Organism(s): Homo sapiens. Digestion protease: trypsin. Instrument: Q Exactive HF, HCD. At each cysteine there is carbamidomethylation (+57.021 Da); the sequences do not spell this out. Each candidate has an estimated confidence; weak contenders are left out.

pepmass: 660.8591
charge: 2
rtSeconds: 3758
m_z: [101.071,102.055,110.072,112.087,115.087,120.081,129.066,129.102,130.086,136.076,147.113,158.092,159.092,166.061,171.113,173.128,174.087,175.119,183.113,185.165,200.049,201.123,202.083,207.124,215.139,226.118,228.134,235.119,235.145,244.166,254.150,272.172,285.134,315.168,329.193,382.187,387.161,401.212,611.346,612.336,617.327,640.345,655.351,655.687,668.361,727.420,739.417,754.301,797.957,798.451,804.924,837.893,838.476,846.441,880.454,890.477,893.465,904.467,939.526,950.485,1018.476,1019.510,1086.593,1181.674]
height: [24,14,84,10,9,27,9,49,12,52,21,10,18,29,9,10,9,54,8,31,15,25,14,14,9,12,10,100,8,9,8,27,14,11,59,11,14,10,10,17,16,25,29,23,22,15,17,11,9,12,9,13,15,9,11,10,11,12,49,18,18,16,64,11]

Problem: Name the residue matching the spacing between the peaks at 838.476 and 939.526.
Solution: A difference of 101.050 is observed; it matches threonine (T), residue mass 101.048.

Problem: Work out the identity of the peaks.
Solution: y_1 +R 175.119; y_2 +P 272.172; y_3 +G 329.193; y_6 +PVD 640.345; y_7 +V 739.417; y_8 +V 838.476; y_9 +T 939.526; y_10 +F 1086.593; y_11++ +H 612.336; b_2 +PH 235.119; b_3 +F 382.187; y_1-NH3 158.092; a_2 207.124; int. TV-CO 173.128; int. TV-H2O 183.113; int. TV 201.123; int. HF 285.134; imm H 110.072; imm R-NH3 112.087; imm F 120.081

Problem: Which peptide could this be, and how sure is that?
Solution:
#1 PHFTVVPVDGPR, near certain

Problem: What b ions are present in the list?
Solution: b2 and b3.

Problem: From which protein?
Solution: Solute carrier family 12 member 4 (SLC12A4, Q9UP95), residues 2 to 13.

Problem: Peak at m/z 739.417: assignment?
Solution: The peak at m/z 739.417 comes from y_7, that is, the last 7 residues (VPVDGPR), charge 1+.

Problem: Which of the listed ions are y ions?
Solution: y1, y2, y3, y6, y7, y8, y9, y10 and y11.